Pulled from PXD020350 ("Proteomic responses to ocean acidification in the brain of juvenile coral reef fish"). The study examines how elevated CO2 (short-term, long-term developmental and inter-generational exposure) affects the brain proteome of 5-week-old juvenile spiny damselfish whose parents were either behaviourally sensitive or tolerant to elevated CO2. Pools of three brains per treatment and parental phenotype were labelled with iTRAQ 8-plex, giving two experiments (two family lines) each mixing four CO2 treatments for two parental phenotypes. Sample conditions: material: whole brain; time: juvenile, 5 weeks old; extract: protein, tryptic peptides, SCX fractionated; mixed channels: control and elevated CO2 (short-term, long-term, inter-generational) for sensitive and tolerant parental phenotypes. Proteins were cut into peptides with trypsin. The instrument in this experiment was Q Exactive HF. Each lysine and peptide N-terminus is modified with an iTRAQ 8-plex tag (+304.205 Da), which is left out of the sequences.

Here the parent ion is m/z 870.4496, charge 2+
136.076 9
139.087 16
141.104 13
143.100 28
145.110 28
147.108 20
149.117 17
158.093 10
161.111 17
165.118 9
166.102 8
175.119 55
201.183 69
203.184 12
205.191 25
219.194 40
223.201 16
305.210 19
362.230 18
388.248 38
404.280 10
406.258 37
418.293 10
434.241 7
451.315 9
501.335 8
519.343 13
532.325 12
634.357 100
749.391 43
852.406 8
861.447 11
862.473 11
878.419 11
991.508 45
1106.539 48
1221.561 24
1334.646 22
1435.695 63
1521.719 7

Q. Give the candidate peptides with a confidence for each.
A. TIDDLEDSLTSAR, probability 99%

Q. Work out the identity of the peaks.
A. 175.119 (y1), 434.241 (y4), 634.357 (y6), 878.419 (y8), 1221.561 (y11), 1334.646 (y12), 406.258 (b1), 519.343 (b2), 749.391 (b4), 862.473 (b5), 991.508 (b6), 1106.539 (b7), 158.093 (y1-NH3), 501.335 (b2-H2O), 861.447 (precursor-H2O^2), 305.210 (tag ion)

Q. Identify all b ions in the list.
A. b1, b2, b4, b5, b6 and b7.

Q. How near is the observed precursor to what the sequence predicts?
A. The calculated m/z is 870.4519, so the error is -2.6 ppm.